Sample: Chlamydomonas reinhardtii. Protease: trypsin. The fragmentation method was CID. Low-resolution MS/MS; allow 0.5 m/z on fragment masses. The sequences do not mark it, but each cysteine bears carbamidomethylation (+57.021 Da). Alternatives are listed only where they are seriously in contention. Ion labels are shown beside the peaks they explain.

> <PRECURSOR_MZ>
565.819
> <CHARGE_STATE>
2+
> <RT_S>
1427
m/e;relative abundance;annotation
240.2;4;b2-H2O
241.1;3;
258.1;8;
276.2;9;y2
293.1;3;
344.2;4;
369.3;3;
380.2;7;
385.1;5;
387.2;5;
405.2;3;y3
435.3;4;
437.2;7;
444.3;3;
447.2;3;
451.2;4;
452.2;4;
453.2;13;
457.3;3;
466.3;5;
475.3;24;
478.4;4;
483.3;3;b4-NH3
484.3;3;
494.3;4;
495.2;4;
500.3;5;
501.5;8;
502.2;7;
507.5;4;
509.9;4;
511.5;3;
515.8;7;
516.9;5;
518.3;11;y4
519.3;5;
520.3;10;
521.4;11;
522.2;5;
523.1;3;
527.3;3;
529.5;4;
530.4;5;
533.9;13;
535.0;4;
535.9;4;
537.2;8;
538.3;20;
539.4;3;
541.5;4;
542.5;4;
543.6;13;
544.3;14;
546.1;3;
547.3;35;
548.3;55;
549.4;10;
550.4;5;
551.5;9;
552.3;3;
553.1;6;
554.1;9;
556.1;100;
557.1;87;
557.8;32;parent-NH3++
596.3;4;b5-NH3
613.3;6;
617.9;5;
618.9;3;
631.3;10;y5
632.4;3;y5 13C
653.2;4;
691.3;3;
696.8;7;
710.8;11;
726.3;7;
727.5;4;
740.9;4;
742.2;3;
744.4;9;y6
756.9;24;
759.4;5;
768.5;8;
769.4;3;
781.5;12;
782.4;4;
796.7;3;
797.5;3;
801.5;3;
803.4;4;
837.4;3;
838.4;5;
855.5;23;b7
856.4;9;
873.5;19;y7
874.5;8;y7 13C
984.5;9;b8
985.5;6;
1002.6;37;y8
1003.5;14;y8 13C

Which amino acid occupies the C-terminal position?
K (lysine).

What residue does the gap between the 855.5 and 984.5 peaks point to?
The observed gap, 129.0, agrees with the residue mass of glutamate (E), 129.0.

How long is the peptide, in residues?
Residue count: 9.

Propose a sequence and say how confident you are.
{"KEELLLEEK": "99%"}

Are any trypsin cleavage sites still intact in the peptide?
Missed after K1; count 1.

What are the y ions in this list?
y2, y3, y4, y5, y6, y7 and y8.

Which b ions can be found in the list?
b7 and b8.

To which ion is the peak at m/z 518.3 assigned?
m/z 518.3 is assigned as y4, that is, the last 4 residues (LEEK), charge 1+.